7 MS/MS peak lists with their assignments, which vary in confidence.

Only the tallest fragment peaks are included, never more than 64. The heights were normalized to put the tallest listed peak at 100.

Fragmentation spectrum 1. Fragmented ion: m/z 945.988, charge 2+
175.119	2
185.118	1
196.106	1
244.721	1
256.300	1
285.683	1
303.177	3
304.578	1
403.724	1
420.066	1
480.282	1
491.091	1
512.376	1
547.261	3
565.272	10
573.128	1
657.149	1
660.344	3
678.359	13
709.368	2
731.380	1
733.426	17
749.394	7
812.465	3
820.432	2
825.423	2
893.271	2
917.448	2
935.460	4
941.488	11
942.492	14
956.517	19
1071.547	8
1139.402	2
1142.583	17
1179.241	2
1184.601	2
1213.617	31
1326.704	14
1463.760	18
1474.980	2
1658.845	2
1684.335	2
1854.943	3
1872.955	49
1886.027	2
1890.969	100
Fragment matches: y1 175.12, y2 303.18, b5-H2O 547.26, b5 565.27, b6-H2O 660.34, b6 678.36, b7-H2O 731.38, b7 749.39, y7 812.47, b8 820.43, b9-H2O 917.45, b9 935.46, y9 956.52, y10 1071.55, y11 1142.58, y12 1213.62, y13 1326.70, y14 1463.76, p 1890.97
Candidate peptides:
- ELGQHLAADSGPGLIEQR | 0.99
Explained intensity: 67%
Protein match: GTP-binding protein 8 (Gtpbp8, Q9CY28)
Measured neutral mass: 1889.961 Da

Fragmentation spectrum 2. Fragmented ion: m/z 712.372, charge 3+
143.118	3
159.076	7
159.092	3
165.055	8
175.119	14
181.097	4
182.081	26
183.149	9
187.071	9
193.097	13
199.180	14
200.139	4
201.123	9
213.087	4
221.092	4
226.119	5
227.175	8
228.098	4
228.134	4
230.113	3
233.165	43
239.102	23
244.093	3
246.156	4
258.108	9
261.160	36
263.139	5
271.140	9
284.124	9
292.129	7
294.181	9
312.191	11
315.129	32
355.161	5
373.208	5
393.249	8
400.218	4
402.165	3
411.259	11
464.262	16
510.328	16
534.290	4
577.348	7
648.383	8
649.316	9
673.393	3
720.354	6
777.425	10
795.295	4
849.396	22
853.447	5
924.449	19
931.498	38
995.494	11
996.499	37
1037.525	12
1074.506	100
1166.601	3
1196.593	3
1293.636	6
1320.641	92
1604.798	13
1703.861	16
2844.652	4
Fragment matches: a2 233.17, b2 261.16, int(PIT-H2O) 294.18, int(PIT) 312.19, int(ADQ) 315.13, int(PQE) 355.16, int(PITV) 411.26, int(PITVV) 510.33, y5 534.29, y6 649.32, int(PITVVY) 673.39, y7 720.35, y8 849.40, y10 1074.51
Candidate peptides:
- LFPITVVYQPQEADQTASK | 0.90
Explained intensity: 36%
Protein match: Probable ATP-dependent RNA helicase DHX34 (Dhx34, Q9DBV3)
Measured neutral mass: 2134.094 Da

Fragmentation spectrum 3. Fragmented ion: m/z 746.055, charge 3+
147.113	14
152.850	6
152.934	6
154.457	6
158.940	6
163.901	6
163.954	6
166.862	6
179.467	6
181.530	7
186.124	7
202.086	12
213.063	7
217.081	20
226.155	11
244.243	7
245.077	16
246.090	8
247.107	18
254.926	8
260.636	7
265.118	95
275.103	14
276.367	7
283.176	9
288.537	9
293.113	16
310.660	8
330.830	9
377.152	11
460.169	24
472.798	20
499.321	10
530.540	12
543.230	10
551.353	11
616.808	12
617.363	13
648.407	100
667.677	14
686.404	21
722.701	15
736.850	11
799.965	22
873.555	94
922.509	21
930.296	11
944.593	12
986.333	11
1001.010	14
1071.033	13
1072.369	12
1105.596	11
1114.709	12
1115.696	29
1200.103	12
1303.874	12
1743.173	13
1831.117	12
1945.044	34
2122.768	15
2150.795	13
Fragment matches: y1 147.11, int(TD) 217.08, int(PK) 226.16, int(DE) 245.08, a2 265.12, b2-H2O 275.10, b2 293.11, int(TDEN) 460.17, y9^2 472.80, y5 551.35, y6 648.41, y13^2 686.40, y15^2 799.97, y8 873.56, y9 944.59
Candidate peptides:
- EYTDENIQEGLAPKPPPPIK | 0.90
Explained intensity: 48%
Protein match: Mediator of RNA polymerase II transcription subunit 7 (Med7, Q9CZB6)
Measured neutral mass: 2235.143 Da

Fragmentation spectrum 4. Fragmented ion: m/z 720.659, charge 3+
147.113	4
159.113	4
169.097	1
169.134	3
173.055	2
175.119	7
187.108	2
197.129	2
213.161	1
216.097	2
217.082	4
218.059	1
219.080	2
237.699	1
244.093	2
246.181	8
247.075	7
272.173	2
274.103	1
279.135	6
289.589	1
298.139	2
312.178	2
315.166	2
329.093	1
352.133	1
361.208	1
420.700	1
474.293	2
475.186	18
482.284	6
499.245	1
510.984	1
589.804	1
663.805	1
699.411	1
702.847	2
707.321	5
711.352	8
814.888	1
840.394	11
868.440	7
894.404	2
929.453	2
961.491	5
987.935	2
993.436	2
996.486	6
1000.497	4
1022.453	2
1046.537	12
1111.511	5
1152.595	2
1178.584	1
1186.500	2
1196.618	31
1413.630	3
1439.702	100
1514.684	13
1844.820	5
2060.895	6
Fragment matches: a2 159.11, b2-H2O 169.10, y1 175.12, b2 187.11, int(SEG) 274.10, b3-H2O 298.14, y2 312.18, y7^2 420.70, y4 482.28, y12^2 663.81, y13^2 707.32, y6 711.35, y7 840.39, y16^2 894.40, b19^2 993.44, y9 996.49, y10 1111.51, y13 1413.63, y14 1514.68, y17 1844.82, y19 2060.90
Candidate peptides:
- VSEGC(+57.02)LTSSQDGVENDGLHR | 0.99
Explained intensity: 27%
Protein match: Pseudouridylate synthase 7 homolog (Pus7, Q91VU7)
Measured neutral mass: 2158.955 Da

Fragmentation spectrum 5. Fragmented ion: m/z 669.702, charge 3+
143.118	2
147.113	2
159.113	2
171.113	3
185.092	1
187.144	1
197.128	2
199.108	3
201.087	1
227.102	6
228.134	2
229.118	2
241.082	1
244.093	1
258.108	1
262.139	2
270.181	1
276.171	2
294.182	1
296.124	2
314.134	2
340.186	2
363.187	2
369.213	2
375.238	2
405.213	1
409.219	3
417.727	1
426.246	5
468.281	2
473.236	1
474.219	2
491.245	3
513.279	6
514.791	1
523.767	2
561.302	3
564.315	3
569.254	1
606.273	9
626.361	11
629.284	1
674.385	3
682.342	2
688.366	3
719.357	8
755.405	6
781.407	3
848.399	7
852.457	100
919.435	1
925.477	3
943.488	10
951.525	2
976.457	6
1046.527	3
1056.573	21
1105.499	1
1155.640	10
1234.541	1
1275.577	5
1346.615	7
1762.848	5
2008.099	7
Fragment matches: int(PS) 185.09, int(VP) 197.13, int(EP-CO) 199.11, int(EP) 227.10, b4-NH3^2 228.13, b2 276.17, int(PSE-H2O) 296.12, int(PSE) 314.13, int(PEL) 340.19, int(PSAL) 369.21, b3 375.24, y4-NH3 409.22, y8-H2O^2 417.73, y4 426.25, int(PSALV) 468.28, y5 513.28, int(PSEPSA) 569.25, y6 626.36, b6 688.37, y7 755.41, y8 852.46, b9-H2O 925.48, b9 943.49, y9 951.53, b10 1056.57, b11 1155.64
Candidate peptides:
- FKVPSEPSALVPELSPGPR | 0.99
Explained intensity: 66%
Protein match: NAC-alpha domain-containing protein 1 (Nacad, Q5SWP3)
Measured neutral mass: 2006.084 Da

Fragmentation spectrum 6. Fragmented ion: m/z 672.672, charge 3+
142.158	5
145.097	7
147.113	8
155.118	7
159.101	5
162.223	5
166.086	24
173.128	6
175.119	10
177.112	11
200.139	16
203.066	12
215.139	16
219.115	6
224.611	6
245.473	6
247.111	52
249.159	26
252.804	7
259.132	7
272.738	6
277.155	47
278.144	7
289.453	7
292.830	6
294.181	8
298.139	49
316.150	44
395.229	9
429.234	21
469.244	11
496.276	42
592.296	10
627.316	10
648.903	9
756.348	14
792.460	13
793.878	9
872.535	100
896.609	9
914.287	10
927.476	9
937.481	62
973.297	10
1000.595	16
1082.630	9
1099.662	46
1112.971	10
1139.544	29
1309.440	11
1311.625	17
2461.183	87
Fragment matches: y1 147.11, b2 203.07, y2-NH3 277.16, y2 294.18, b3-H2O 298.14, b3 316.15, y3 395.23, b4 429.23, y8^2 469.24, y4 496.28, b5 592.30, y5 627.32, y8 937.48, y10 1139.54, y12 1311.63
Candidate peptides:
- DSIIYLTADSPNVMTTFK | 0.99
Explained intensity: 38%
Protein match: tRNA methyltransferase 10 homolog C (Trmt10c, Q3UFY8)
Measured neutral mass: 2014.994 Da

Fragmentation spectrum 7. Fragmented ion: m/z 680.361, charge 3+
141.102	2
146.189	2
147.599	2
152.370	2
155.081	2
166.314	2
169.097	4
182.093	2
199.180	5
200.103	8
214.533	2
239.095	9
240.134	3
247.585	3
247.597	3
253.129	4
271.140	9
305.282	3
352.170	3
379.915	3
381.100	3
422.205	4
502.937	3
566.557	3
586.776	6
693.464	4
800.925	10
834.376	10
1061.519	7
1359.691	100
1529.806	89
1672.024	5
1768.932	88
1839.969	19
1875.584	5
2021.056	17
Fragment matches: int(AP-CO) 141.10, int(AP) 169.10, b2-H2O 182.09, b2 200.10, int(AAP) 240.13, b3-H2O 253.13, b3 271.14, b5-NH3 422.21, y15^2 800.93, y14 1529.81, y17 1768.93, y18 1839.97
Candidate peptides:
- QAAPAAPSPPERPAEPVTPR | 0.60
Measured neutral mass: 2038.061 Da

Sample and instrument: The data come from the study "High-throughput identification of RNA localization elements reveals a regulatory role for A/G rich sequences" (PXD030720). Taxonomy: Mus musculus. Desthiobiotinylated in vitro transcribed RNA probes on streptavidin beads incubated with differentiated CAD or N2a cell lysate; eluates TCA-precipitated, microwave-assisted trypsin digestion; nanoAcquity UPLC with Q Exactive, HCD; MaxQuant label-free. Proteins were cut into peptides with trypsin. Instrument: Q Exactive HF. Charge deconvolution was applied to those fragments whose charge was readable.